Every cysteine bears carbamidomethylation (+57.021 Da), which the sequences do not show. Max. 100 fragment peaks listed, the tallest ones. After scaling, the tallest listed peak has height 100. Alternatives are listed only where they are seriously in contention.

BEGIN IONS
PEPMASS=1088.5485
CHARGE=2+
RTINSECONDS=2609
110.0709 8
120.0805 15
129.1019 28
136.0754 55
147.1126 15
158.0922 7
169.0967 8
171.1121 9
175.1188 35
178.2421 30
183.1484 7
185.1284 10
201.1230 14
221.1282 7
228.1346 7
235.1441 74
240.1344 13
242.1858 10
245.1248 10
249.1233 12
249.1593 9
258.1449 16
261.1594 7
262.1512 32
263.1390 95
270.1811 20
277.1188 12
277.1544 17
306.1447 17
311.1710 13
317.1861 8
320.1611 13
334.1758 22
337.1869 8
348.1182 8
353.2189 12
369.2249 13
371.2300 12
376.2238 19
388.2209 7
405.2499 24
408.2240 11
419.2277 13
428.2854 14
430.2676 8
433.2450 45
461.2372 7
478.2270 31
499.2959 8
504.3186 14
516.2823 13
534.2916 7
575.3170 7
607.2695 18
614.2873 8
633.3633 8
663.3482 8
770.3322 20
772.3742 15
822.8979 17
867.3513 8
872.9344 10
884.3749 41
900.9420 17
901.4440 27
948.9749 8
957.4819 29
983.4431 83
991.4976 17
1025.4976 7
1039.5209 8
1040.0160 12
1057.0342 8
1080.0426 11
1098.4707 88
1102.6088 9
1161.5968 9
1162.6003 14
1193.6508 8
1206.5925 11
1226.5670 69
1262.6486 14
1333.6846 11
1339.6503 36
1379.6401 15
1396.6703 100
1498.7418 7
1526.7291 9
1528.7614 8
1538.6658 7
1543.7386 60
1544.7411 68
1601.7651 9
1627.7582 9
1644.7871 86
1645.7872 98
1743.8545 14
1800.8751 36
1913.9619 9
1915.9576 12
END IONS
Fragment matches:
y1 +R: 175.12
y2 +S: 262.15
y4 +SE: 478.23
y5 +E: 607.27
y6 +Y: 770.33
y7 +N: 884.37
y8 +V: 983.44
y9 +D: 1098.47
y10 +K: 1226.57
y11 +L: 1339.65
y12 +G: 1396.67
y13 +F: 1543.74
y13(2+): 772.37
y14 +T: 1644.79
y14(2+): 822.90
y15 +V: 1743.85
y16 +G: 1800.88
y16(2+): 900.94
y17 +L: 1913.96
y17(2+): 957.48
b2 +VY: 263.14
b3 +L: 376.22
b4 +G: 433.25
b6 +VT: 633.36
b11: 1193.65
y1-17: 158.09
y7-17: 867.35
y12-17: 1379.64
y14-17: 1627.76
b17-18(2+): 948.97
a2: 235.14
a4: 405.25
p-17(2+): 1080.04
int LG: 171.11
int VT: 201.12
int TF-28: 221.13
int GVT-18: 240.13
int LK: 242.19
int TF: 249.12
int YL-28: 249.16
int GVT: 258.14
int LGV: 270.18
int YL: 277.15
int TFG: 306.14
int YLG: 334.18
int LGVT: 371.23
int TFGL: 419.23
imm. F: 120.08
imm. Y: 136.08
y16(2+) iso1: 901.44
y13 iso1: 1544.74
y14 iso1: 1645.79
ID: VYLGVTFGLKDVNYESESR
Probability correct: 99%
Elemental formula: C98H150N24O32 | Matched intensity: 76% | Precursor neutral mass: 2175.082 Da

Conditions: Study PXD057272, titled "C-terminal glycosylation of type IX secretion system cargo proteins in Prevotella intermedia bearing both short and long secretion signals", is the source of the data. Sample from Prevotella intermedia ATCC 25611 = DSM 20706. Recorded for this sample: strain: ATCC 25611; medium: brain-heart infusion and tryptic soy broth with hemin, vitamin K and cysteine; time: 24 h growth. Proteolytic enzyme: trypsin. Acquisition was done on Orbitrap Fusion Lumos.